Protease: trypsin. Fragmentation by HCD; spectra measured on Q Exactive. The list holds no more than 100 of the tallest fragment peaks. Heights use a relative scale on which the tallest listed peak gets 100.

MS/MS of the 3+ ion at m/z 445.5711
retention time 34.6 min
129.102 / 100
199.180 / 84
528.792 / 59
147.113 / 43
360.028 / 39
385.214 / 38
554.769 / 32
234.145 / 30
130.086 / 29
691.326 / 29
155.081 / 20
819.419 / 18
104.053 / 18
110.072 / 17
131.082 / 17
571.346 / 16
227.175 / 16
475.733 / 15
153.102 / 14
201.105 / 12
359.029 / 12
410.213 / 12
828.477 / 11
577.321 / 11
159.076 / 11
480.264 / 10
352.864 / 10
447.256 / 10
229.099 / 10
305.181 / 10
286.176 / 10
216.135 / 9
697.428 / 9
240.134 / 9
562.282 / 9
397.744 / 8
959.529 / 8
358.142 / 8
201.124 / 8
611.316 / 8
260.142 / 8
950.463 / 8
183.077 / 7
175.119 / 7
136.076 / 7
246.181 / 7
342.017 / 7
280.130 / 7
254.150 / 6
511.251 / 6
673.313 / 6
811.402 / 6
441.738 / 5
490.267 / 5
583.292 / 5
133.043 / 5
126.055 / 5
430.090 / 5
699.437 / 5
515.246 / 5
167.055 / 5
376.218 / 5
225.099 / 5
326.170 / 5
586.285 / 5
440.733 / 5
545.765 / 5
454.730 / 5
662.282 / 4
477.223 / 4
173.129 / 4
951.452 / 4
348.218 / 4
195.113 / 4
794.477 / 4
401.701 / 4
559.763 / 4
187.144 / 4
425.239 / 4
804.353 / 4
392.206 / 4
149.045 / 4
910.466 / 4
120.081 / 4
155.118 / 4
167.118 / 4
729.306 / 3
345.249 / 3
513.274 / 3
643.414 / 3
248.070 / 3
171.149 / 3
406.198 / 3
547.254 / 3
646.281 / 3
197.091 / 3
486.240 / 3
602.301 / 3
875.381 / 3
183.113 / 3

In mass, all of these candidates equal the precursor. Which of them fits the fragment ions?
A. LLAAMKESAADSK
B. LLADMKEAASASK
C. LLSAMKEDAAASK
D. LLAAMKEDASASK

LLSAMKEDAAASK, candidate C.

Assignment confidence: 0.99
What each peak is: 104.053 is Imm-M, 129.102 is y1-H2O, 130.086 is y1-NH3, 147.113 is y1, 199.180 is a2, 216.135 is y2-H2O, 227.175 is b2, 234.145 is y2, 305.181 is y3, 376.218 is y4, 401.701 is y8-NH3++, 410.213 is y8++, 447.256 is y5, 475.733 is y9++, 511.251 is y10++, 545.765 is y11-H2O++, 554.769 is y11++, 562.282 is y6, 586.285 is b12-NH3++, 602.301 is y12-H2O++, 611.316 is y12++, 673.313 is y7-H2O, 691.326 is y7, 819.419 is y8, 950.463 is y9